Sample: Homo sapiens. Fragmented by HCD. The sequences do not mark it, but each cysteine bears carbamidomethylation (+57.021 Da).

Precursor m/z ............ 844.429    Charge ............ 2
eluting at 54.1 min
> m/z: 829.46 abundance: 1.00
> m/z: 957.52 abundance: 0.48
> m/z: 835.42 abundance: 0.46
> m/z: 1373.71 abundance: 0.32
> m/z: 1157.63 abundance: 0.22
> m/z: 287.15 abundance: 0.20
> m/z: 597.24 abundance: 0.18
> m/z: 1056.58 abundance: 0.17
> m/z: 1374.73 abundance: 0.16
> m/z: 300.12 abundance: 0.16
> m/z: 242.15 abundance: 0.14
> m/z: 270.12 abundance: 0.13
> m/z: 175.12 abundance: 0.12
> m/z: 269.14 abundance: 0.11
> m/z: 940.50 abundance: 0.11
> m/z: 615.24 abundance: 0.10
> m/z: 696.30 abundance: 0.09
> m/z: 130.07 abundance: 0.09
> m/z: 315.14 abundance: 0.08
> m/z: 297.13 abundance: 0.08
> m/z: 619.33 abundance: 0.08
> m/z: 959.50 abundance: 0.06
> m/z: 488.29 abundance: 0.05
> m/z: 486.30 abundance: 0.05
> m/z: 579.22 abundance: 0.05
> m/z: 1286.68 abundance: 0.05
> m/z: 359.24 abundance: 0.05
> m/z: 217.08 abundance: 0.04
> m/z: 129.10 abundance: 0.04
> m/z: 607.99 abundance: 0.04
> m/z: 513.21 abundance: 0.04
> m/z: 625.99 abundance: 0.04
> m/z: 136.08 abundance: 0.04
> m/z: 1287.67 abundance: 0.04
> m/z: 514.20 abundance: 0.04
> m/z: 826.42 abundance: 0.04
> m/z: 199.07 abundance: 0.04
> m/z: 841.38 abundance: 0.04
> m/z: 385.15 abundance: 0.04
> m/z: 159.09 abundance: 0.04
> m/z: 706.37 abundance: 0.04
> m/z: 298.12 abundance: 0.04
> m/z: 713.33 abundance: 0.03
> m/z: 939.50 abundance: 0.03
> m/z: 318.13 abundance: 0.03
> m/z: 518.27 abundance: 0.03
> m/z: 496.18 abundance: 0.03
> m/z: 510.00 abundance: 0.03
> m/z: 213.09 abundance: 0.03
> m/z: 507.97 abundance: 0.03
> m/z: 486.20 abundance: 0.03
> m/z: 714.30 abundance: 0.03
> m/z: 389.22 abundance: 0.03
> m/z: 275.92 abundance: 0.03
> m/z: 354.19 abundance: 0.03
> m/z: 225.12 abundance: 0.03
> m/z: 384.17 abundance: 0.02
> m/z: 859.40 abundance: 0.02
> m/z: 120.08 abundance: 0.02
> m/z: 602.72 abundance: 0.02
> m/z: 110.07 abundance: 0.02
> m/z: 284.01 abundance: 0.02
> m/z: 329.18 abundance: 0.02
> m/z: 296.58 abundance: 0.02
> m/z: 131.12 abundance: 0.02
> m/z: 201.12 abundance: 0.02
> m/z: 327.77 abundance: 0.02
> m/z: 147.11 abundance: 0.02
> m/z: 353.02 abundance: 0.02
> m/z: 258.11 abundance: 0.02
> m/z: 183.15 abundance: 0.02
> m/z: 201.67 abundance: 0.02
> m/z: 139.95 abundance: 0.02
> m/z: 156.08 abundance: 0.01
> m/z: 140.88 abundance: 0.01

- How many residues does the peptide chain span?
  It contains 14 residues.

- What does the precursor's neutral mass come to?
  1686.843 Da, obtained as 2 × (m/z − 1.00728).

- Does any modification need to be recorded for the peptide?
  Negative.

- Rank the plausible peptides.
  QWSETVQPIMEALR
Confidence: 0.99

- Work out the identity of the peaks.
  175.12 y1; 359.24 y3; 488.29 y4; 619.33 y5; 829.46 y7; 957.52 y8; 1056.58 y9; 1157.63 y10; 1286.68 y11; 1373.71 y12; 315.14 b2; 859.40 b7; 939.50 y8-H2O; 940.50 y8-NH3; 297.13 b2-H2O; 298.12 b2-NH3; 384.17 b3-H2O; 385.15 b3-NH3; 513.21 b4-H2O; 514.20 b4-NH3; 615.24 b5-NH3; 713.33 b6-H2O; 714.30 b6-NH3; 841.38 b7-H2O; 287.15 a2; 835.42 precursor-H2O^2; 199.07 int SE-H2O; 201.12 int TV; 217.08 int SE; 300.12 int SET-H2O; 318.13 int SET; 329.18 int TVQ; 159.09 immonium W

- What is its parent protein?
  COP9 signalosome complex subunit 8 (COPS8, Q99627), residues 97 to 110.

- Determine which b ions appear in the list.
  b2 and b7.

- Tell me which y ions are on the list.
  y1, y3, y4, y5, y7, y8, y9, y10, y11 and y12.